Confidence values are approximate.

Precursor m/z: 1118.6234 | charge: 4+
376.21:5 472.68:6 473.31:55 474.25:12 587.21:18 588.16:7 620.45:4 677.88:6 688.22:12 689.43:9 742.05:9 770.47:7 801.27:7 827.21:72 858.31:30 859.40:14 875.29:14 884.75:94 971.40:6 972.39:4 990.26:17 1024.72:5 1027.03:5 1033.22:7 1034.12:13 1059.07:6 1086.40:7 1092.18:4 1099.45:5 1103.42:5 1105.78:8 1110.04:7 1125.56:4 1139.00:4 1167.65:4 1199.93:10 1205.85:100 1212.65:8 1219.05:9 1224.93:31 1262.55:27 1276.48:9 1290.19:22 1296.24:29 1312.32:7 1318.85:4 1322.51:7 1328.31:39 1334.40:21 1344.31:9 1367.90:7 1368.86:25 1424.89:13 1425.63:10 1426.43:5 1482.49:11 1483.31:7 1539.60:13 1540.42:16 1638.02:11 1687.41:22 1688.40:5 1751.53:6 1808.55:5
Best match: [TMT6plex]-K[TMT6plex]PSPEELDQGIDPNSPLFQAILDNPVVQLGLTNPK[TMT6plex] [99%]
Chemical formula: C193[13C]12H331N46[15N]3O61 | Theoretical neutral mass: 4470.4619 Da | Bond coverage: 16 of 34 | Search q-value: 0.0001 | Source protein: Ubiquitin-associated domain-containing protein 1 (Ubac1, Q8VDI7) | Protein's organism: Mus musculus | Residues the ladder does not order: K1-D8, P13-N14, S15-Q19, A20-I21, D23-V27, T32-N33
Annotation:
376.21: y1
473.31: y2
688.22: y4
801.27: y5
858.31: y6
971.40: y7
1099.45: y8
677.88: b8²⁺
742.05: b9²⁺
770.47: b10²⁺
827.21: b11²⁺
884.75: b12²⁺
990.26: b14²⁺
1276.48: b19²⁺
1367.90: b21²⁺
1424.89: b22²⁺
1687.41: b27²⁺
587.21: y3 or b1
1482.49: b9 or b23²⁺
1539.60: b10 or b24²⁺
474.25: y2 isotope
859.40: y6 isotope
972.39: y7 isotope

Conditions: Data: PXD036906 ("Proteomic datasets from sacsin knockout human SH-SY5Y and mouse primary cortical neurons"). The sample analysed here came from Mus musculus. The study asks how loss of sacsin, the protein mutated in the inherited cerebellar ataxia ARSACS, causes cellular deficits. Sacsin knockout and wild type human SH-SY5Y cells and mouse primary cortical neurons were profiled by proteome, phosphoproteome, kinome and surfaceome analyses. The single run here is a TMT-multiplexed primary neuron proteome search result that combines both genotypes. Lysates acetone precipitated, reduced, alkylated, trypsin digested, TMT labelled and mixed, high pH reversed-phase fractionated into 24 concatenated fractions; nanoLC C18 on Orbitrap Fusion Lumos in SPS-MS3 mode. The protease used was trypsin. Fragmentation = CID. Fragment m/z values are accurate only to about 0.5.